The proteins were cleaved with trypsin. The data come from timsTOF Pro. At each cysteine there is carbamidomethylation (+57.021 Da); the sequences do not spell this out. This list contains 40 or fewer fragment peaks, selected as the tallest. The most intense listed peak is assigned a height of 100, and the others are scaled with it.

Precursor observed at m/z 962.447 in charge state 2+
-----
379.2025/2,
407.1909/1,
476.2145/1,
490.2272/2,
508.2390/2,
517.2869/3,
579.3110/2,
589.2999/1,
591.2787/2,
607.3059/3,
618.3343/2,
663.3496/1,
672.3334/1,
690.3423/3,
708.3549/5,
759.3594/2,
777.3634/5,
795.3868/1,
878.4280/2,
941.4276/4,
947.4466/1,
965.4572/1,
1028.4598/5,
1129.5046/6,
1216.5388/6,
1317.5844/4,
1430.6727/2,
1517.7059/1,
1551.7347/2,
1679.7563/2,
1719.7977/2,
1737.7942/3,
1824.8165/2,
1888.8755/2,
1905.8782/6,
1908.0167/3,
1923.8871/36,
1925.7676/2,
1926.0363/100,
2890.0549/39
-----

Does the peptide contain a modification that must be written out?
None.

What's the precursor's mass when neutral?
Computed: 1922.879 Da. Method: (m/z − 1.00728) × 2.

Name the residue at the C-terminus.
Residue: arginine (R).

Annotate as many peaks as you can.
b4: 407.1909
b5-H2O: 476.2145
y4: 517.2869
a6: 579.3110
b6-H2O: 589.2999
b6: 607.3059
y5: 618.3343
b7-H2O: 690.3423
b7: 708.3549
y13++: 759.3594
b8: 795.3868
b9-H2O: 878.4280
y7: 941.4276
b10-H2O: 965.4572
y8: 1028.4598
y9: 1129.5046
y10: 1216.5388
y11: 1317.5844
y12: 1430.6727
y13: 1517.7059
y15: 1737.7942
y16: 1824.8165
prec: 1923.8871

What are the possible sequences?
1) VSGYSLTSTSYCTGWVR 0.99

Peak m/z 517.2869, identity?
Identity of m/z 517.2869: y4 - the last 4 residues (GWVR), charge 1+.